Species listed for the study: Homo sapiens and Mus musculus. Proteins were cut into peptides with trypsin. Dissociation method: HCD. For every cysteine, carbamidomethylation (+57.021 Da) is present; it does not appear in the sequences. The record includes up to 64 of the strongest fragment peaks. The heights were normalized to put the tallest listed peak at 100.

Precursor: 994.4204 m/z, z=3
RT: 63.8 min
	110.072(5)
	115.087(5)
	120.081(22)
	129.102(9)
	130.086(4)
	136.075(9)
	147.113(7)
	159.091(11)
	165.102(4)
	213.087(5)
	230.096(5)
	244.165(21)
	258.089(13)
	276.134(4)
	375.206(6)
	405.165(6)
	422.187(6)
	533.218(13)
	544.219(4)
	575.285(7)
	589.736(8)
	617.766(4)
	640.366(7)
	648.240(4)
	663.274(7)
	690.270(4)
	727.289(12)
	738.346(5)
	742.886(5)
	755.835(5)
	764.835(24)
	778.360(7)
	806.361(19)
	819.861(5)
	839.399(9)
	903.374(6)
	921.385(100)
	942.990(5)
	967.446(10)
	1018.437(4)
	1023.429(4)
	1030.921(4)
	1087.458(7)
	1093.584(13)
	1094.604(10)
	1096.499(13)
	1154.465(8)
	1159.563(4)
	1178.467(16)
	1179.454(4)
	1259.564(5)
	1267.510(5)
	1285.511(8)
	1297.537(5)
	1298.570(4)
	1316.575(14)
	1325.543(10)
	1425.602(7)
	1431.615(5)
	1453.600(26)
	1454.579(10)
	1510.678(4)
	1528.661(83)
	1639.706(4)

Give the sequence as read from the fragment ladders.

The precursor's neutral mass is 2980.239 Da, given m/z 994.4204 and charge 3+.

The y ions, taken from the C-terminus, build up from water plus a proton (19.018):
y1 147.113: +128.095 = K
y2 244.165: +97.052 = P
y3 375.206: +131.041 = M
y5 575.285: +200.079 = a mass that would fit A + E
y6 738.346: +163.061 = Y
y7 839.399: +101.053 = T
y8 967.446: +128.047 = Q
y9 1096.499: +129.053 = E
y10 1259.564: +163.065 = Y
y11 1316.575: +57.011 = G
y12 1431.615: +115.040 = D
y13 1528.661: +97.046 = P
What remains between the final y ion and the whole peptide (MH+)? 1452.59 = an open gap

b ions: N-terminus first, starting mass one proton (1.007):
b 806.361: +805.354 = an open gap
b 921.385: +115.024 = D
b 1018.437: +97.052 = P
b 1178.467: +160.030 = C(+57.02)
b 1325.543: +147.076 = F
b 1453.600: +128.057 = Q

Sequence with mass gaps: (805.354 Da)DPCFQPDGYEQTY(200.079 Da)MPK.

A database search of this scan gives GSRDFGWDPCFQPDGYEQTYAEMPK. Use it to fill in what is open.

805.354 = GSRDFGW (calculated 805.351)
200.079 = AE (calculated 200.080)
Whole peptide: calculated 2980.243 Da, measured 2980.239.

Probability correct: 0.99
Interpreted peaks: 921.385: b8; 1528.661: y13; 1453.600: b12; 764.835: y13++; 120.081: F immonium; 244.165: y2; 806.361: b7; 1178.467: b10; 1316.575: y11; 533.218: internal-PCFQ; 258.089: internal-PC; 1096.499: y9; 727.289: b12++; 159.091: W immonium; 1325.543: b11; 967.446: y8; 839.399: y7; 136.075: Y immonium; 129.102: y1-H2O; 589.736: b10++; 575.285: y5; 147.113: y1; 778.360: a7; 1425.602: a12; 663.274: b11++; 903.374: b8-H2O; 375.206: y3; 738.346: y6; 1297.537: a11; 1431.615: y12; 755.835: y13-H2O++; 230.096: internal-PC-CO; 1259.564: y10; 819.861: y14-H2O++; 213.087: internal-DP; 276.134: internal-FQ; 1298.570: y11-H2O; 1030.921: y17++; 690.270: internal-PDGYEQ; 1639.706: y14-NH3; 130.086: y1-NH3; 1510.678: y13-H2O; 1018.437: b9